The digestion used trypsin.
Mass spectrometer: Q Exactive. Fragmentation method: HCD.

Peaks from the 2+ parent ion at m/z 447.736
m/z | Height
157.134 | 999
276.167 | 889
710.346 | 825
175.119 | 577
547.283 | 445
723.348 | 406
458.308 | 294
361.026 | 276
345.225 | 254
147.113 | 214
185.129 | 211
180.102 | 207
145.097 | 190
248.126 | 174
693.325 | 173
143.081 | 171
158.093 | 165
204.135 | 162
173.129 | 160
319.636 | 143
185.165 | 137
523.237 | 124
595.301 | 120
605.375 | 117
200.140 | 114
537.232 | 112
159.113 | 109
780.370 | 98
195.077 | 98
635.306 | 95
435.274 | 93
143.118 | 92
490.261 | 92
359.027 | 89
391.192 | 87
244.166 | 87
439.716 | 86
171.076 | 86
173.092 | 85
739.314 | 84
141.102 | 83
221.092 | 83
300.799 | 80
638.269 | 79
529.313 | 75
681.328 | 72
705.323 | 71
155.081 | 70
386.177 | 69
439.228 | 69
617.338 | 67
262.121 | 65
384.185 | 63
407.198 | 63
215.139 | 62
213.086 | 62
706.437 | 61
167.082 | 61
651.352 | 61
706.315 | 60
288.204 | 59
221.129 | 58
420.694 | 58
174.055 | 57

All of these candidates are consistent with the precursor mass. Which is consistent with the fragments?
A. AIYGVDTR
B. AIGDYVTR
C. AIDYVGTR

Selected: A, AIYGVDTR. Per candidate, the matched b and y ions number 7 for A, 4 for B and 4 for C.

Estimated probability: 0.99
Peak labels:
y1	175.119
y2	276.167
y3	391.192
y4	490.261
y5	547.283
y6	710.346
b2	185.129
y1-NH3	158.093
y6-NH3	693.325
a2	157.134
parent-NH3++	439.228
int(YG)	221.092